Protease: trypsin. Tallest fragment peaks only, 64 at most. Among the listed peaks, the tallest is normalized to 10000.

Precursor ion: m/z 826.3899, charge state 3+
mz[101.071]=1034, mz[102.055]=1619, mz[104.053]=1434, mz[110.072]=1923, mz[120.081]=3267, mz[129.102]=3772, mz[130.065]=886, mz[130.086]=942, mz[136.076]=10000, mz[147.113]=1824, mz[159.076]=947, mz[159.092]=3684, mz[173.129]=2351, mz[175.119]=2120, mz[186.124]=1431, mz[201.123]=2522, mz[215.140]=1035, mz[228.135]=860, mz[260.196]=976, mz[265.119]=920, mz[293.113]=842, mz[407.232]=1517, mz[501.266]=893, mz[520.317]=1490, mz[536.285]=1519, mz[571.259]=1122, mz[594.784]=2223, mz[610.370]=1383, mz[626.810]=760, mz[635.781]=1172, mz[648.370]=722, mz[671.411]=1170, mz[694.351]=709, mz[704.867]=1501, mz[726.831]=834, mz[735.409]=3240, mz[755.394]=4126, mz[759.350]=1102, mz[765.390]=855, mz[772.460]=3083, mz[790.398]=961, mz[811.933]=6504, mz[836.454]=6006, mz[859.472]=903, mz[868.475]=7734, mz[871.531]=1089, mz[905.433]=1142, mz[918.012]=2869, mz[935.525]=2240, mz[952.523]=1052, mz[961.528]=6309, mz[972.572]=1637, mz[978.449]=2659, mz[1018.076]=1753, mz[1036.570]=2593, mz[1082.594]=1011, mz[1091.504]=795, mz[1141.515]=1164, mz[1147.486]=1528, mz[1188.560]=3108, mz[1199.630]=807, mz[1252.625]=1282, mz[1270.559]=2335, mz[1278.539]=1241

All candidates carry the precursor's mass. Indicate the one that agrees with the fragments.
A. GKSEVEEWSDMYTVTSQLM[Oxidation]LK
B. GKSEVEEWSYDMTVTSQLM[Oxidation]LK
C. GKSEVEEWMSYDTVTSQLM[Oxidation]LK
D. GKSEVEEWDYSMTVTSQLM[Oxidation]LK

Chosen: A (GKSEVEEWSDMYTVTSQLM[Oxidation]LK).

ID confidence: secure, 99%
Matched peaks:
imm. Q	101.071
imm. E	102.055
imm. M	104.053
y1-H2O	129.102
y1-NH3	130.086
imm. Y	136.076
y1	147.113
imm. W	159.092
b2	186.124
y2	260.196
y3	407.232
b5	501.266
y4	520.317
y5	648.370
y6-CH4SO	671.411
y6	735.409
b7	759.350
y7-CH4SO	772.460
y7	836.454
y8	935.525
y9-CH4SO	972.572
y9	1036.570
b10	1147.486
y10	1199.630
b11	1278.539
Looks chimeric with: IGHLDPDTEYEISVLLTRPGEGGTGSPGPALR (4+, m/z 826.92): y1 175.119, b5 536.285, y6 610.370, b9 978.449, b10 1141.515, y14 1252.625, b11 1270.559